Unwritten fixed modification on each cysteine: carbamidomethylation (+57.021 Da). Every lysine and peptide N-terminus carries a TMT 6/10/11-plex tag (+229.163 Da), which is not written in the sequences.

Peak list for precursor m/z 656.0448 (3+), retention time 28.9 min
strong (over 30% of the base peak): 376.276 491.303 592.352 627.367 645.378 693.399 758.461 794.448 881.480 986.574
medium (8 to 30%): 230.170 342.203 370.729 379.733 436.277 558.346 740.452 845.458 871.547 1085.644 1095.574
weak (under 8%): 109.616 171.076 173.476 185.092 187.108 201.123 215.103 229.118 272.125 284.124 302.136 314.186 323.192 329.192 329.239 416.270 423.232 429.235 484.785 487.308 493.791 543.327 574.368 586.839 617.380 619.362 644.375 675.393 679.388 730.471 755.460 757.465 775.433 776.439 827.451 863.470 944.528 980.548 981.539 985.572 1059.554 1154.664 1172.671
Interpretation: VSAASLLDVSTTTDK
Match confidence: 99%
Modified residues: only the fixed ones
Monoisotopic mass: 1965.1036 Da
Precursor error: +4.6 ppm
Cleavages seen: 14 of 14
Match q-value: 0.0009
Source protein: Oxygen-evolving enhancer protein 2, chloroplastic (PSBP, P11471)
Protein positions: 165-179
Taxon: Chlamydomonas reinhardtii
Observed mass: 1965.113 Da
Residues whose order the peaks leave open: none
Fragment assignments: 187.108 -> int VS, 201.123 -> int SL, 215.103 -> int DV, 229.118 -> int LD, 230.170 -> whole tag, 284.124 -> int DVS-H2O, 302.136 -> int DVS, 329.239 -> b_1, 342.203 -> int LLD, 376.276 -> y_1, 416.270 -> b_2, 429.235 -> int SLLD, 487.308 -> b_3, 491.303 -> y_2, 558.346 -> b_4, 592.352 -> y_3, 617.380 -> a_5, 627.367 -> b_5-H2O, 645.378 -> b_5, 675.393 -> y_4-H2O, 693.399 -> y_4, 730.471 -> a_6, 740.452 -> b_6-H2O, 758.461 -> b_6, 776.439 -> y_5-H2O, 794.448 -> y_5, 863.470 -> y_6-H2O, 871.547 -> b_7, 881.480 -> y_6, 980.548 -> y_7, 986.574 -> b_8, 1085.644 -> b_9, 1095.574 -> y_8, 1154.664 -> b_10-H2O, 1172.671 -> b_10

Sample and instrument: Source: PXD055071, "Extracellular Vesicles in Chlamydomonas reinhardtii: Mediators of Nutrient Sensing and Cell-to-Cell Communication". The sample comes from Chlamydomonas reinhardtii. The sample: material: extracellular vesicles from culture medium. Cleavage enzyme: trypsin. These are HCD spectra acquired on Orbitrap Fusion.